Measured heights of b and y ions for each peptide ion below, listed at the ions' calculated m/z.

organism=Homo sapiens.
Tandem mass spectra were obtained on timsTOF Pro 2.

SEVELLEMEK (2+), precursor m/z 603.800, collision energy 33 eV
276.155  619 (y(2)),
407.196  1000 (y(3)),
536.238  803 (y(4)),
649.323  619 (y(5)),
762.407  952 (y(6)),
891.449  830 (y(7)),
931.444  531 (b(8)),
990.518  884 (y(8))

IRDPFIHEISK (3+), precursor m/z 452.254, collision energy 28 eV
234.145  475 (y(2)),
270.192  283 (b(2)),
307.169  276 (y(5)++),
347.229  272 (y(3)),
363.711  322 (y(6)++),
385.219  434 (b(3)),
440.245  832 (b(7)++),
476.271  337 (y(4)),
482.272  93 (b(4)),
485.771  806 (y(8)++),
504.767  449 (b(8)++),
543.285  322 (y(9)++),
561.309  309 (b(9)++),
604.825  356 (b(10)++),
613.330  929 (y(5)),
629.341  1000 (b(5)),
726.414  276 (y(6)),
742.425  622 (b(6)),
873.483  158 (y(7)),
879.484  145 (b(7))

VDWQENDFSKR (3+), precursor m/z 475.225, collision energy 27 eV
215.103  142 (b(2)),
269.161  166 (y(4)++),
303.214  116 (y(2)),
383.696  167 (y(6)++),
390.246  345 (y(3)),
401.182  96 (b(3)),
448.217  517 (y(7)++),
512.246  637 (y(8)++),
529.241  82 (b(4)),
537.314  532 (y(4)),
605.286  851 (y(9)++),
652.341  294 (y(5)),
658.283  133 (b(5)),
662.799  1000 (y(10)++),
766.384  533 (y(6)),
772.326  97 (b(6)),
887.353  65 (b(7)),
895.427  642 (y(7)),
1023.485  272 (y(8)),
1209.565  22 (y(9))

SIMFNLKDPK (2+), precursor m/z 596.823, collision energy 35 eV
244.166  1000 (y(2)),
332.164  831 (b(3)),
487.287  473 (y(4)),
593.275  537 (b(5)),
706.359  861 (b(6)),
714.414  960 (y(6)),
861.483  502 (y(7)),
949.481  408 (b(8)),
992.523  841 (y(8))